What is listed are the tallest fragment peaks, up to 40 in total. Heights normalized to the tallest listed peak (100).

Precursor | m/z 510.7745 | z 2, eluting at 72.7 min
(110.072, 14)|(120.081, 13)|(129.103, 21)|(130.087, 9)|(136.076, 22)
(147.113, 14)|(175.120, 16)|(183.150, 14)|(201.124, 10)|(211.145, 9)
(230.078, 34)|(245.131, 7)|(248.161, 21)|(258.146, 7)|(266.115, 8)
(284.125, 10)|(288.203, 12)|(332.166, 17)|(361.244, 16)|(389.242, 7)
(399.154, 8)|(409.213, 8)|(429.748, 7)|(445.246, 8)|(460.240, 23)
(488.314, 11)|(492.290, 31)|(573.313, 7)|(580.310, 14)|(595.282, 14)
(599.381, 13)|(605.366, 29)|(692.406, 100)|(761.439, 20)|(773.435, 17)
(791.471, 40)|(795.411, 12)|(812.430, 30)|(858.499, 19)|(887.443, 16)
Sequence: DNVSIMLTK
Posterior probability: 99%
Molecular formula: C43H77N11O15S | Explained intensity: 52% | From protein: protein-serine/threonine phosphatase (BN1205_027590, B6KRG7) | Protein's organism: Toxoplasma gondii
Fragment assignments:
(110.072, 14) n/a|(120.081, 13) n/a|(129.103, 21) y1-H2O|(130.087, 9) y1-NH3|(136.076, 22) n/a
(147.113, 14) y1|(175.120, 16) n/a|(183.150, 14) n/a|(201.124, 10) SI internal|(211.145, 9) n/a
(230.078, 34) b2|(245.131, 7) IM internal|(248.161, 21) y2|(258.146, 7) n/a|(266.115, 8) n/a
(284.125, 10) n/a|(288.203, 12) n/a|(332.166, 17) SIM internal|(361.244, 16) y3|(389.242, 7) n/a
(399.154, 8) b4-NH3|(409.213, 8) n/a|(429.748, 7) n/a|(445.246, 8) SIML internal|(460.240, 23) n/a
(488.314, 11) n/a|(492.290, 31) y4|(573.313, 7) n/a|(580.310, 14) n/a|(595.282, 14) n/a
(599.381, 13) n/a|(605.366, 29) y5|(692.406, 100) y6|(761.439, 20) n/a|(773.435, 17) n/a
(791.471, 40) y7|(795.411, 12) n/a|(812.430, 30) n/a|(858.499, 19) n/a|(887.443, 16) n/a

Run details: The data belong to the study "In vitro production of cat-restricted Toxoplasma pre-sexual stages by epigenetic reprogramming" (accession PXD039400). Species listed for the study: Homo sapiens and Toxoplasma gondii RH. Sample details: strain: RH AP2XII-1 mAID / AP2XI-2 mAID; material: infected human foreskin fibroblast cells; genotype: AP2XII-1 and AP2XI-2 conditional double knockdown (auxin-inducible degron); treatment: indole-3-acetic acid (AP2 depletion); time: 48 h; medium: DMEM with 10% fetal bovine serum. The peptides come from proteins digested with trypsin. Tandem mass spectra were obtained on Q Exactive HF.